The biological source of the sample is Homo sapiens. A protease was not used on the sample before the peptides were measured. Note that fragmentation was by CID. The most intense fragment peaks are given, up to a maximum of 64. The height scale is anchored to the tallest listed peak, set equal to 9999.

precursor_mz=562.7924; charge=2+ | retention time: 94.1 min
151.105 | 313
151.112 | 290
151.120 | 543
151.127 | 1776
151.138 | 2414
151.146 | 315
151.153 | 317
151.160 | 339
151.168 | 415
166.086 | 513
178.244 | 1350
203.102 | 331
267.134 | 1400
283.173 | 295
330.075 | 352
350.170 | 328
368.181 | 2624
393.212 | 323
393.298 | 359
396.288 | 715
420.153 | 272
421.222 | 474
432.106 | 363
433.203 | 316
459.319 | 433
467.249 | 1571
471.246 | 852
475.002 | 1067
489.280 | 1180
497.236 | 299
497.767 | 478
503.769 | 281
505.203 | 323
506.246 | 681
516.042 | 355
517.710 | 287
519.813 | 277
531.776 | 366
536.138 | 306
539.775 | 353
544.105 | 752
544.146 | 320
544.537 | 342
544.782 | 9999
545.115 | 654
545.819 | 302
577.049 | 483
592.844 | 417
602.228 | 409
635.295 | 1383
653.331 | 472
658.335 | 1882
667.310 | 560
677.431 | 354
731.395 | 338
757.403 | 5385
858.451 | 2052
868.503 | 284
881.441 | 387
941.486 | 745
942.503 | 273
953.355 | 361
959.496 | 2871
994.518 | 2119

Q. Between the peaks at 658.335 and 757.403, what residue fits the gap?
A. The observed gap, 99.068, agrees with the residue mass of valine (V), 99.068.

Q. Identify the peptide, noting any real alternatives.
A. IPNFWVTTF 0.99

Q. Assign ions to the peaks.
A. y1 166.086, y2 267.134, y3 368.181, y4 467.249, y5 653.331, b5 658.335, b6 757.403, b7 858.451, b8 959.496, y3-18 350.170, b8-18 941.486

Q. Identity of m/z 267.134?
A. m/z 267.134 is labelled y2, which refers to the last 2 residues (TF), charge 1+.

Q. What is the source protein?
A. Protein SET (SET, Q01105), residues 91 to 99.

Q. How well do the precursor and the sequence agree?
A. The error is 0.0 ppm relative to the theoretical m/z of 562.7924.